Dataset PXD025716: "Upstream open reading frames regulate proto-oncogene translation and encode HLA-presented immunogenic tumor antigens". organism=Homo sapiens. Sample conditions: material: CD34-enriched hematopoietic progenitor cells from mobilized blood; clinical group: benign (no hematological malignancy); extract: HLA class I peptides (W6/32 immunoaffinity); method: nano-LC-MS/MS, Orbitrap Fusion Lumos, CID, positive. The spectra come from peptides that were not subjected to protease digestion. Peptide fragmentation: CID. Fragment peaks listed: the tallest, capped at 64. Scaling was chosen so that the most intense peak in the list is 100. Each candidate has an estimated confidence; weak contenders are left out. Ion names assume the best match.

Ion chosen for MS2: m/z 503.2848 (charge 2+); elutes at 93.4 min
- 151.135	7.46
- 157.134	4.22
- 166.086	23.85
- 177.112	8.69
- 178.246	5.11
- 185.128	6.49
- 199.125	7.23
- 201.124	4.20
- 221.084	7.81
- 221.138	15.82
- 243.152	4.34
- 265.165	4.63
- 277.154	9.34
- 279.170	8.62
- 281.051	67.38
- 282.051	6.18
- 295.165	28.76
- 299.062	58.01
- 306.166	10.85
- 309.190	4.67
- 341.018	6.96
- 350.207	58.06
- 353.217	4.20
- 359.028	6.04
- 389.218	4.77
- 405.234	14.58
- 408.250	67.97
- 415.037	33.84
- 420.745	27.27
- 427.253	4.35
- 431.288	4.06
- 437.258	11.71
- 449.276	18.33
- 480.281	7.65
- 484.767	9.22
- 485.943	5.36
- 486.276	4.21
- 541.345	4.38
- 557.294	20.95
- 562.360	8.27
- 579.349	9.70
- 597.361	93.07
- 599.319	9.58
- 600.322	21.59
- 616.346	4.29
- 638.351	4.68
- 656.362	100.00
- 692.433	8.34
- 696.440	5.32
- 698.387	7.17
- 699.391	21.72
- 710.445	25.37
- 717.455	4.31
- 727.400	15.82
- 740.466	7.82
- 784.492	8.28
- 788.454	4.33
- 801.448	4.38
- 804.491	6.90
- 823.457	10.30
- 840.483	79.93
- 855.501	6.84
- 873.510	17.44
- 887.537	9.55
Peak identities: {"166.09": "y1 +F", "279.17": "y2 +L", "350.21": "y3 +A", "449.28": "y4 +V", "562.36": "y5 +I", "557.29": "b5", "656.36": "b6 +V", "727.40": "b7 +A", "840.48": "b8 +L", "873.51": "y8-H2O", "638.35": "b6-H2O", "823.46": "b8-NH3"}
Peptide candidates:
1. NESIIVALF	99%
Modifications: none | Molecular formula: C47H76N10O14 | Calculated monoisotopic mass: 1004.5542 Da | Error: +0.8 ppm | Explained intensity: 33% | Protein match: Ubiquitin carboxyl-terminal hydrolase 8 (USP8, P40818) | Location: 918-926 | Order taken from the database: N1-I4
Looks chimeric with: SISPIVLYL (2+), giving b2 201.12, y2 295.17, y3 408.25, b6 597.36, b7 710.45, y6 717.46, y7 804.49